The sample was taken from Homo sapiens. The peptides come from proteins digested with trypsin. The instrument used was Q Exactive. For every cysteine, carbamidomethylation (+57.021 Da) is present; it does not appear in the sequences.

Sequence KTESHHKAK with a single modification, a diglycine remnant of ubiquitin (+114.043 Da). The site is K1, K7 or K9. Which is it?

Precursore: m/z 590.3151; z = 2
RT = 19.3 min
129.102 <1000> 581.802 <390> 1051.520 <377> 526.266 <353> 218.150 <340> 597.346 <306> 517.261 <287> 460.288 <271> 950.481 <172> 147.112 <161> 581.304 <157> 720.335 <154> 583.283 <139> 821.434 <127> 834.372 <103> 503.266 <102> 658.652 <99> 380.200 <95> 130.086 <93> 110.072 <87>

Site: K7. Peptide: KTESHHK(gg)AK. Placement on K7 fits y1 at 147.112 and y2 at 218.150; placement on K9 does not. Putting the modification on K7 matches y8^2+ at 526.266, y4 at 597.346 and y8 at 1051.520; putting it on K1 does not.

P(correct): 0.99
Explained peaks: 147.112 y1 | 218.150 y2 | 460.288 y3 | 597.346 y4 | 821.434 y6 | 950.481 y7 | 1051.520 y8 | 526.266 y8^2+ | 583.283 b5 | 720.335 b6 | 517.261 b8^2+ | 129.102 y1-H2O | 130.086 y1-NH3 | 581.304 precursor-H2O^2+ | 581.802 precursor-NH3^2+ | 110.072 Imm-H